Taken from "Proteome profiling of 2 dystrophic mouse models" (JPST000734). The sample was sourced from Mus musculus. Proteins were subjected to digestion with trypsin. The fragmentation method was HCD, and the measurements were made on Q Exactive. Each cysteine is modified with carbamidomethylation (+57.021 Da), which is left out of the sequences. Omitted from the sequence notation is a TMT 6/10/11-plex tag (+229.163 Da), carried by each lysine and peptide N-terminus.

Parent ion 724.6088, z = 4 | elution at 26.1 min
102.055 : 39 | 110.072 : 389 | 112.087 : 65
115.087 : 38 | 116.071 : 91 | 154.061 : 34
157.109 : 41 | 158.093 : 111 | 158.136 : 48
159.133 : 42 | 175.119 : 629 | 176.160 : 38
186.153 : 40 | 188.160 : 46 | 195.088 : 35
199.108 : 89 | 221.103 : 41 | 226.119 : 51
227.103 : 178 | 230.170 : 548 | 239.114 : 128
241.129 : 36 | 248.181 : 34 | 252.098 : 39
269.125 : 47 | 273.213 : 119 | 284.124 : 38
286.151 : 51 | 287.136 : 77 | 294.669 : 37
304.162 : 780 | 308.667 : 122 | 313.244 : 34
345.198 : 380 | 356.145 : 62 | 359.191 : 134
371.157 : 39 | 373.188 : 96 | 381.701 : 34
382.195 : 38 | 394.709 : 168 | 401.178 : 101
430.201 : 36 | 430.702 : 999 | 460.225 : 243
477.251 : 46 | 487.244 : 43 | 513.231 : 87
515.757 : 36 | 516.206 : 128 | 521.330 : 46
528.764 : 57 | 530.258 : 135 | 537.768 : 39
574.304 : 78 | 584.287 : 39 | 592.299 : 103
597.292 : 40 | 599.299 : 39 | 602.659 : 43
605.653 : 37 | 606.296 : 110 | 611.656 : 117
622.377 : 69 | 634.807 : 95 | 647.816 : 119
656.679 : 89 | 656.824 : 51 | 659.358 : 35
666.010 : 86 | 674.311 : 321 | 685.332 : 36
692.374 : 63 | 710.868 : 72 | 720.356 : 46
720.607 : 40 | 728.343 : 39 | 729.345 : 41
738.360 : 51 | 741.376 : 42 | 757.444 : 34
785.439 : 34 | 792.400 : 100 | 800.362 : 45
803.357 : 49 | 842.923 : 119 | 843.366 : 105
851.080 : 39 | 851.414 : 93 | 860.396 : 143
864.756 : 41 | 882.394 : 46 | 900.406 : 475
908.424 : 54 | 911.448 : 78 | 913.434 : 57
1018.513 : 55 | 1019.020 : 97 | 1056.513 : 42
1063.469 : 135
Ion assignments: y1 175.119, y2 304.162, y4 530.258, y6 674.311, y7 803.357, y8 900.406, y9 1063.469, y10++ 710.868, y11++ 792.400, y12++ 842.923, y13++ 911.448, y15++ 1018.513, y19+++ 851.080, b1 345.198, b2 460.225, b3++ 308.667, b4++ 373.188, b5 860.396, b5++ 430.702, b6++ 487.244, b7++ 537.768, b8++ 606.296, b9++ 656.824, b10++ 738.360, b11+++ 611.656, b12+++ 666.010, b14+++ 741.376, b18+++ 864.756, y1-H2O 157.109, y1-NH3 158.093, y2-H2O 286.151, y2-NH3 287.136, y4-NH3 513.231, y8-H2O 882.394, b3-NH3 599.299, b4-NH3 728.343, b5-NH3 843.366, b7-H2O 1056.513, b7-H2O++ 528.764, b8-H2O++ 597.292, b9-H2O++ 647.816, b10-H2O++ 729.345, precursor-NH3++++ 720.356, int. PE-CO 199.108, int. TH-H2O 221.103, int. PE 227.103, int. TH 239.114, int. PEG 284.124, int. PEE 356.145, int. PEGS 371.157, int. DRE 401.178, int. DRED 516.206, int. YK 521.330, int. TYK 622.377, int. TYKY 785.439, E immonium 102.055, H immonium 110.072, R-NH3 immonium 112.087, tag ion 230.170, precursor-NH3++++ isotope 720.607, y19+++ isotope 851.414, y15++ isotope 1019.020
Top candidate: DDREDITHTYKYPEGSPEER (high, 99%)
PTMs: only the fixed ones | Calculated mass: 2894.4088 Da | Error: -0.9 ppm | Neutral mass: 2894.406 Da